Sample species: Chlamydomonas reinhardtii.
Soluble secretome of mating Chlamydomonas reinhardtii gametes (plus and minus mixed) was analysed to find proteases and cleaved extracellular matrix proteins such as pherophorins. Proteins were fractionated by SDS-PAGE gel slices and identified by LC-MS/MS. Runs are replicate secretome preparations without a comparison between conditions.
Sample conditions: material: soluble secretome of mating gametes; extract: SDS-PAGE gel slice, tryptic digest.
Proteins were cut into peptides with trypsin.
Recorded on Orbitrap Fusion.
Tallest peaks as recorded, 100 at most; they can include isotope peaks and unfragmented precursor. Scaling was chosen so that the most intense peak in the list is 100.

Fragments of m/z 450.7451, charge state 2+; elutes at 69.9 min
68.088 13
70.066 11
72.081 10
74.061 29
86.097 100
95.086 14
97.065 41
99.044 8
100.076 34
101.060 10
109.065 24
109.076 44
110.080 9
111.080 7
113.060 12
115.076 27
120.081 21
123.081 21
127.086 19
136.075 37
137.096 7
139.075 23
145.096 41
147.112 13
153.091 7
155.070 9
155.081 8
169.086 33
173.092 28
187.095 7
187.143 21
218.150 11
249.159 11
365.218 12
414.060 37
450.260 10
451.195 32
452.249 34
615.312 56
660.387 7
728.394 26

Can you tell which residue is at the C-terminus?
Lysine, written K.

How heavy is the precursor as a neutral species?
Taking the proton mass 1.00728 off the m/z and then multiplying by 2 gives 899.476 Da.

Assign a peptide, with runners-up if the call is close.
ATLYSFAK, 98%

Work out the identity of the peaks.
74.061: immonium T
86.097: immonium L/I
120.081: immonium F
136.075: immonium Y
145.096: a2
147.112: y1
155.081: b2-H2O
173.092: b2
218.150: y2
365.218: y3
615.312: y5
728.394: y6

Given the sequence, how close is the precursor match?
Calculation gives m/z 450.7449, hence an error of +0.4 ppm.

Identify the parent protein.
oligopeptidase A (CHLRE_13g572900v5, A0A2K3CZT0), residues 603 to 610.

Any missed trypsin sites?
Count: 0.